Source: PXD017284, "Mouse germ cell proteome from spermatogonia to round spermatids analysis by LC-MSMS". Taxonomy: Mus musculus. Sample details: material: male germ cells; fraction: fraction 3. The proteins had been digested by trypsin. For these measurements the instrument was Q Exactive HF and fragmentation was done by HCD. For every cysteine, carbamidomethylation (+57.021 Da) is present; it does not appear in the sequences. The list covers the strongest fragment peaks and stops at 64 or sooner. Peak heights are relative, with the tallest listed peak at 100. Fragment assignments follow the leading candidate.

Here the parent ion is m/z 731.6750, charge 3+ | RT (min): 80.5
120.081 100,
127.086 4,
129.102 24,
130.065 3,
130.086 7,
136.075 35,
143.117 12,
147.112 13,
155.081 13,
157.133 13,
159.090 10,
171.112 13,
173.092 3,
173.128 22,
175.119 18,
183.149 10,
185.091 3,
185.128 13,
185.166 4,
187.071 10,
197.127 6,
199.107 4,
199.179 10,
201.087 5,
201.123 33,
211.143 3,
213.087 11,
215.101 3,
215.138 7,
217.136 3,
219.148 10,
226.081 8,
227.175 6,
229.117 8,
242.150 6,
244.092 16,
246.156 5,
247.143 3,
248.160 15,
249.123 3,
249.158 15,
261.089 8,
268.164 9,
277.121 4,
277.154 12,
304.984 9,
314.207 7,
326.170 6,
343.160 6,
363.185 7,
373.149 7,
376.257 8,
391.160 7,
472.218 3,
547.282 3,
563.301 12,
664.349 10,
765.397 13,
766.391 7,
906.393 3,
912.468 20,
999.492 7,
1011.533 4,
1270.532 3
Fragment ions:
147.112  y1 +K
248.160  y2 +T
363.185  y3 +D
563.301  y5 +SL
664.349  y6 +T
765.397  y7 +T
912.468  y8 +F
1011.533  y9 +V
244.092  b2 +EN
391.160  b3 +F
129.102  y1-H2O
130.086  y1-NH3
173.092  y3-H2O++
226.081  b2-H2O
373.149  b3-H2O
472.218  b4-H2O
120.081  Imm-F
Peptide call: ENFVETEGEFVFTTSLDTK, 99%
Modifications: none
Monoisotopic mass: 2192.0161 Da
Precursor error: -5.9 ppm
Explained intensity: 39%
Measured neutral mass: 2192.003 Da
Stretches of unproven order: E1-N2, V4-F10, S15-L16